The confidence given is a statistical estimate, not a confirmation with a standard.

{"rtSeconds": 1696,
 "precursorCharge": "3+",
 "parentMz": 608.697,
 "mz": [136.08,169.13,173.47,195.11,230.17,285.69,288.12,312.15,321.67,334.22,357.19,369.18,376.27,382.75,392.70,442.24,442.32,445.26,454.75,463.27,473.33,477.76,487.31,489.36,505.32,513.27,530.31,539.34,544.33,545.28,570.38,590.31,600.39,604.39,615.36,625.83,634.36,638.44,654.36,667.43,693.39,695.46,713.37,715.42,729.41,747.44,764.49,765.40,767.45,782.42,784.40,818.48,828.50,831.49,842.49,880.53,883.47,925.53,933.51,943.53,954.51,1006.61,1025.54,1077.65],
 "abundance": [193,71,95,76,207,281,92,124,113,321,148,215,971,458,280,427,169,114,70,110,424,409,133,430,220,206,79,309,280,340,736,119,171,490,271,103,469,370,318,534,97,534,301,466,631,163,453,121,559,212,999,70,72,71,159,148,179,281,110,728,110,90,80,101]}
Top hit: [TMT6plex]-VLPVGPVDAIEEK[TMT6plex]
Confidence in the match: high, 99%
Other candidates: nothing close
Mods: a TMT 6/10/11-plex tag on the N-terminus and a TMT 6/10/11-plex tag on K13
Protein's organism: Chaetomium thermophilum
Fragment ions: 230.17 tag ion, 376.27 y1, 442.32 b2, 487.31 y2-H2O, 505.32 y2, 634.36 y3, 638.44 b4, 695.46 b5, 747.44 y4, 818.48 y5, 933.51 y6, 1006.61 b8, 1077.65 b9
Probable second peptide in the scan: [TMT6plex]-EADPAAVAAATAASELPPPPK[TMT6plex] [z=4] - 473.33 y2, 545.28 b3, 570.38 y3, 667.43 y4, 713.37 b5, 764.49 y5, 784.40 b6, 883.47 b7, 954.51 b8, 1025.54 b9

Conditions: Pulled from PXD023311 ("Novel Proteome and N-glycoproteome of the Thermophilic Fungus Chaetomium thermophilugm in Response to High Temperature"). The sample was prepared from Thermochaetoides thermophila. The sample: strain: CGMCC 3.17990; material: mycelium; medium: CCM medium; time: 3 days growth; temperature: 30, 50 and 55 °C mixed in one TMT set; fraction: 14. The enzyme used for digestion was trypsin. Instrument: Q Exactive Plus; fragmentation: HCD.